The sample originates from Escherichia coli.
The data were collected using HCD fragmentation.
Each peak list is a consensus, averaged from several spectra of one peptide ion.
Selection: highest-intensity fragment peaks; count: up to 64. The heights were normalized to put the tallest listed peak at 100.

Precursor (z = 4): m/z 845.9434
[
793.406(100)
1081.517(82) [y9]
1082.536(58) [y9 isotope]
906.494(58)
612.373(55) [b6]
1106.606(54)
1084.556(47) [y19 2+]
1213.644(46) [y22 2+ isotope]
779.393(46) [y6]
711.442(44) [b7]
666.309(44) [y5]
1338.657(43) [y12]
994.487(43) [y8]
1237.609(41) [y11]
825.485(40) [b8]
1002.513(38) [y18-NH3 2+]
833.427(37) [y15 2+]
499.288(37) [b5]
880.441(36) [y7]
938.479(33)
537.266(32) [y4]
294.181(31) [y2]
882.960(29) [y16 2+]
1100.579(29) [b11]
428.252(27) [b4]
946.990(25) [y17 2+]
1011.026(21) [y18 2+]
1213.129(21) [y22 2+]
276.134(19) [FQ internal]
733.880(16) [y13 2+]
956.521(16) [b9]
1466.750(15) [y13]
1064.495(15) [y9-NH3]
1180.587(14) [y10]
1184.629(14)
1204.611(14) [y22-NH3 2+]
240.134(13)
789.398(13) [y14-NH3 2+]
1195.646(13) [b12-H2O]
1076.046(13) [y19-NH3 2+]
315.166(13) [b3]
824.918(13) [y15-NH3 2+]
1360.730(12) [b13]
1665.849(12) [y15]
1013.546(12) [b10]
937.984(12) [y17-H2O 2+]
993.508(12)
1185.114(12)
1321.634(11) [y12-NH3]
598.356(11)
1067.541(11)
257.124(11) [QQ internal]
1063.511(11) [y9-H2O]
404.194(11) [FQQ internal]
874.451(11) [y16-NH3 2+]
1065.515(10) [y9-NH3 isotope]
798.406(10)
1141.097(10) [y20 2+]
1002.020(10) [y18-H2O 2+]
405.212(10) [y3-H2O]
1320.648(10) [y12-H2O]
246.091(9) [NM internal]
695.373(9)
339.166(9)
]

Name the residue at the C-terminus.
Lysine [K].

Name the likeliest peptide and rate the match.
- ADKIAIVNMGSLFQQVAQKTGVSNTLENEFK: firm

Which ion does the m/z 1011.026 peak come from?
m/z 1011.026 is y18 2+: the last 18 residues (QQVAQKTGVSNTLENEFK), charge 2+.

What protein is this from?
Chaperone protein Skp (skp, P0AEU7), residues 21 to 51.

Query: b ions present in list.
b3, b4, b5, b6, b7, b8, b9, b10, b11 and b13.